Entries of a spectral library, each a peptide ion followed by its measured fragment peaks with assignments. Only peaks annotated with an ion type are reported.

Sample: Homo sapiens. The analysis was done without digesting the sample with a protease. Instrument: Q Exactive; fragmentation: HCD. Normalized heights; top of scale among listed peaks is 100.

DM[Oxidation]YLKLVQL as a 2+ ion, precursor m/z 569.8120
132.102 84 y1
136.075 100 imm Y
199.071 27 b2-CH4SO
228.135 10 internal VQ
242.150 52 y2-H2O
243.134 73 y2-NH3
260.160 21 y2
263.069 74 b2
426.132 46 b3
518.333 20 internal YLKL
539.216 28 b4
600.407 15 y5
713.491 16 y6
716.395 12 b6-CH4SO
762.384 13 b6-H2O
780.395 55 b6
815.463 12 b7-CH4SO
859.532 11 y7-NH3
876.554 25 y7
879.463 36 b7
Estimated confidence: 99%

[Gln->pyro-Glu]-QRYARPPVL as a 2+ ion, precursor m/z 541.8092
132.102 48 y1
136.075 45 imm Y
197.128 8 internal PV
240.146 10 a2
268.140 43 b2
321.161 24 b5-NH3 2+
369.688 100 b6-NH3 2+
418.214 10 b7-NH3 2+
425.276 40 y4
476.262 13 b8 2+
641.315 75 b5-NH3
652.414 14 y6
658.342 14 b5
815.477 59 y7
934.491 21 b8-NH3
Estimated confidence: 99%

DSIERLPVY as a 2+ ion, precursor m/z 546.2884
136.075 56 imm Y
169.133 19 internal PV-CO
175.071 26 a2
182.081 100 y1
197.128 20 internal PV
203.066 17 b2
298.140 12 b3-H2O
301.150 7 b5 2+
357.693 14 b6 2+
378.202 15 y3
397.214 8 b7-H2O 2+
406.219 24 b7 2+
601.294 41 b5
647.387 15 y5
686.383 16 a6
696.366 7 b6-H2O
714.378 72 b6
776.430 67 y6
882.504 46 a8
889.514 33 y7
892.487 7 b8-H2O
910.499 77 b8
Estimated confidence: 99%